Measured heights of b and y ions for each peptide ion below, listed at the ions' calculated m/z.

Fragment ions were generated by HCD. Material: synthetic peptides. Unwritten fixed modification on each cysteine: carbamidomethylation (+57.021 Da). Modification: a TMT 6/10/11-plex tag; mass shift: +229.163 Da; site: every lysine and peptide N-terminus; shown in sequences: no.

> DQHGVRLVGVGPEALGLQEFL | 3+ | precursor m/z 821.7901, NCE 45
132.102 10 y1
279.170 12 y2
305.661 1 b3++
334.172 6 b4++
345.197 36 b1
383.706 1 b5++
461.756 12 b6++
473.256 15 b2
518.298 4 b7++
567.833 10 b8++
596.343 27 b9++
610.315 9 b3
645.878 27 b10++
667.336 5 b4
674.388 81 b11++
722.915 8 b12++
766.405 6 b5
787.436 100 b13++
822.955 41 b14++
879.497 10 b15++
899.017 1 y17++
908.007 16 b16++
922.506 2 b6
964.549 3 b17++
1035.590 2 b7
1134.658 2 b8
1191.680 3 b9
1290.748 2 b10
1347.769 3 b11
1573.865 3 b13

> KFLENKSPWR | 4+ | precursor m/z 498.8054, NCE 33
175.119 76 y1
294.218 23 b1++
361.198 2 y2
367.752 18 b2++
424.294 17 b3++
451.774 4 y5++
458.251 7 y3
483.313 46 b6+++
488.815 35 b4++
508.796 19 y6++
512.324 100 b7+++
544.674 7 b8+++
545.283 5 y4
545.837 6 b5++
573.317 14 y7++
606.701 54 b9+++
629.859 13 y8++
703.393 17 y9++
767.982 3 b7++

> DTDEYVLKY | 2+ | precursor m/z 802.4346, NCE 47
345.197 33 b1
446.245 9 b2
539.339 11 y2
561.272 100 b3
652.423 6 y3
690.314 80 b4
751.492 2 y4
853.378 36 b5
952.446 8 b6

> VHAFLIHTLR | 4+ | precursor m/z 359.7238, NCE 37
175.119 69 y1
233.652 74 b2++
263.658 24 y4++
269.171 52 b3++
288.203 26 y2
320.200 2 y5++
329.239 100 b1
342.705 21 b4++
389.251 60 y3
466.298 64 b2
526.310 45 y4
537.335 62 b3
639.394 21 y5
684.403 29 b4
752.478 10 y6
797.487 5 b5

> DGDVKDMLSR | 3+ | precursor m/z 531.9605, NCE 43
175.119 50 y1
262.151 7 y2
345.197 17 b1
375.235 6 y3
402.219 5 b2
487.290 13 b5++
489.784 3 y6++
506.276 55 y4
517.246 52 b3
539.318 21 y7++
544.803 100 b6++
596.831 4 y8++
610.323 21 b7++
616.314 8 b4
621.302 6 y5
625.342 17 y9++
666.865 5 b8++

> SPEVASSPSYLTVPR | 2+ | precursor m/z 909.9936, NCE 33
175.119 5 y1
272.172 24 y2
317.202 100 b1
371.240 4 y3
472.288 5 y4
543.298 28 b3
585.372 4 y5
642.366 18 b4
713.403 15 b5
748.435 1 y6
751.896 4 y14++
800.435 10 b6
835.467 1 y7
887.467 18 b7
932.520 17 y8
1019.552 8 y9
1071.552 4 b9
1106.584 13 y10
1177.621 16 y11
1234.615 2 b10
1276.690 8 y12
1347.699 1 b11
1405.732 2 y13
1448.747 2 b12
1502.785 21 y14

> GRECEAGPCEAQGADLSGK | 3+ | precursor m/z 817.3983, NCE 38
222.150 7 b2++
286.671 5 b3++
287.192 6 b1
366.687 6 b4++
376.276 33 y1
431.208 30 b5++
433.297 68 y2
443.293 12 b2
466.727 14 b6++
495.237 37 b7++
520.329 100 y3
543.764 24 b8++
572.335 10 b3
623.779 37 b9++
633.413 58 y4
688.300 48 b10++
723.819 14 b11++
748.440 28 y5
787.848 8 b12++
861.409 27 b5
876.499 30 y7
909.391 7 b15++
932.446 15 b6
989.467 28 b7
1004.557 4 y8
1075.594 5 y9
1086.520 3 b8
1246.551 3 b9
1375.593 10 b10
1446.630 4 b11
1574.689 1 b12
1817.774 2 b15

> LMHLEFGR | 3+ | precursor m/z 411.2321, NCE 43
175.119 30 y1
232.140 10 y2
306.180 4 b3++
343.254 100 b1
379.209 21 y3
474.295 48 b2
508.251 14 y4
611.354 6 b3
621.336 9 y5
758.394 1 y6

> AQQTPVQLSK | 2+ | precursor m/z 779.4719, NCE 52
301.207 100 b1
376.276 18 y1
429.266 76 b2
463.308 21 y2
557.324 39 b3
576.392 6 y3
658.372 12 b4
704.450 2 y4
900.572 1 y6

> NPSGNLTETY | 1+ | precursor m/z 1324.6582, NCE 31
283.129 2 y2
344.213 100 b1
441.266 10 b2
528.298 18 b3
585.319 15 b4
699.362 52 b5
812.446 31 b6
913.494 17 b7
981.452 12 y9
1042.537 19 b8
1143.584 7 b9

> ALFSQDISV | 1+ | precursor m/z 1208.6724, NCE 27
301.207 11 b1
414.291 25 b2
561.360 35 b3
648.392 19 b4
776.450 19 b5
891.477 100 b6
908.472 2 y8
1004.561 70 b7
1091.593 29 b8